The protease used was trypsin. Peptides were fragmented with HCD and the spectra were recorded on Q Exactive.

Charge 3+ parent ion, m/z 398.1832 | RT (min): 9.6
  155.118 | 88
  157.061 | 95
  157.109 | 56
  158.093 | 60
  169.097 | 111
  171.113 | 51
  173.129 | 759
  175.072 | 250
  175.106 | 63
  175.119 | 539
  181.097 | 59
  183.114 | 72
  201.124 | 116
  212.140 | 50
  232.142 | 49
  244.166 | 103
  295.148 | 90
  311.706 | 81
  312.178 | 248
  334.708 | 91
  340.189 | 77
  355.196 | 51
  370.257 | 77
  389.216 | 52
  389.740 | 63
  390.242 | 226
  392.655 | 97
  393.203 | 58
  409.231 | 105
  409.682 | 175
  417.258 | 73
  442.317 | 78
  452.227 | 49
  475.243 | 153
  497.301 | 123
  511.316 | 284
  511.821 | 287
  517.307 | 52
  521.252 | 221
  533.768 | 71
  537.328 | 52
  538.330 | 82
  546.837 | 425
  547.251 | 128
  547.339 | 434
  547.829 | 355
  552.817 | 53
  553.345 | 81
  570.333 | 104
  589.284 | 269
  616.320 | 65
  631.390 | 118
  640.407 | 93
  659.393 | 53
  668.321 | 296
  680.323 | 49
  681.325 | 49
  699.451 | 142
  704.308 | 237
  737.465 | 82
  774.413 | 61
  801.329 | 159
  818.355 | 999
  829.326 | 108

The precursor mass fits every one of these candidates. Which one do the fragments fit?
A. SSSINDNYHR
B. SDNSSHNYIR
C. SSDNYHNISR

A = SSSINDNYHR.

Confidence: 0.99
Fragment annotation: 818.355 is y6, 175.119 is y1, 589.284 is y4, 175.072 is b2, 312.178 is y2, 704.308 is y5, 409.682 is y6²⁺, 801.329 is y6-NH3, 475.243 is y3, 157.061 is b2-H2O, 295.148 is y4²⁺, 158.093 is y1-NH3, 157.109 is y1-H2O